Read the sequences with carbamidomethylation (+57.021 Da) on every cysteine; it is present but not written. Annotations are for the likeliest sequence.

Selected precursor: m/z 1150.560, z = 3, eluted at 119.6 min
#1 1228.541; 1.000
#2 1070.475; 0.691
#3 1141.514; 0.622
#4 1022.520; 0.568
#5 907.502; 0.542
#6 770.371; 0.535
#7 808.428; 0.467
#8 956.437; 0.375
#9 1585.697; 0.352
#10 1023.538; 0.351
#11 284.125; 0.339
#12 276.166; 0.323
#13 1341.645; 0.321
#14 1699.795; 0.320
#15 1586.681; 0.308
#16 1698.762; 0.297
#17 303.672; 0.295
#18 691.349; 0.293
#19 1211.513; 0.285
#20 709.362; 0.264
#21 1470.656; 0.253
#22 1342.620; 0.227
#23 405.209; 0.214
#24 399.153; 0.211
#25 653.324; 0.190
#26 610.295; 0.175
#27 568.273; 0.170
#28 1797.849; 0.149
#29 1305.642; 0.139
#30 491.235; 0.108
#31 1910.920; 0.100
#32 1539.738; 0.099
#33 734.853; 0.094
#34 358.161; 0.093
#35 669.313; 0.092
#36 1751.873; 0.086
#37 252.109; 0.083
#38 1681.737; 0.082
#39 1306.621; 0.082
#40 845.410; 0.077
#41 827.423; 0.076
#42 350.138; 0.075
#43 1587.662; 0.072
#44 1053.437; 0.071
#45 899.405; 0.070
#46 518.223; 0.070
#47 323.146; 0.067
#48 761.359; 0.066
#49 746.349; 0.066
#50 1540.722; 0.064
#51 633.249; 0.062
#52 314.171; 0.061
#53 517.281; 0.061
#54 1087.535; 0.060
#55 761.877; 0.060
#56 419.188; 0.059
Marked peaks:
276.166	y2 +TR
405.209	y3 +E
1910.920	y17
252.109	b2 +NH
323.146	b3 +A
610.295	b6 +SVT
709.362	b7 +V
808.428	b8 +V
907.502	b9 +V
1022.520	b10 +D
1305.642	b13 +PAD
653.324	b13 2+
734.853	b14 2+ +Y
1539.738	b15 +A
770.371	b15 2+
491.235	b5-H2O
691.349	b7-H2O
761.359	b15-H2O 2+
284.125	DPA internal
314.171	VVD internal
358.161	LDE internal
399.153	DPAD internal
518.223	PADYA internal
Best match: NHASVTVVVDPADYAEILDELSANGETSFETR
Certainty: highly likely, 90%
Modified residues: none; Chemical formula: C148H229N39O56; Calculated mass: 3448.6270 Da; Backbone bonds with an ion: 12 of 31; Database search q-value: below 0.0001; Protein match: Bifunctional purine biosynthesis protein PurH (purH, Q8DWK8); Location: 137-168; Measured neutral mass: 3448.658 Da

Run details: The sample was taken from Streptococcus mutans serotype C. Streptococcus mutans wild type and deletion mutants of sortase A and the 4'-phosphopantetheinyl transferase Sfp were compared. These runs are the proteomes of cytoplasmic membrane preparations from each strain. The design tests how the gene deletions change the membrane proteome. Conditions of this sample: material: cytoplasmic membrane; medium: Terleckyj defined medium; genotype: wild type. Proteins were digested with trypsin. Measurements were performed with Q Exactive HF as the instrument.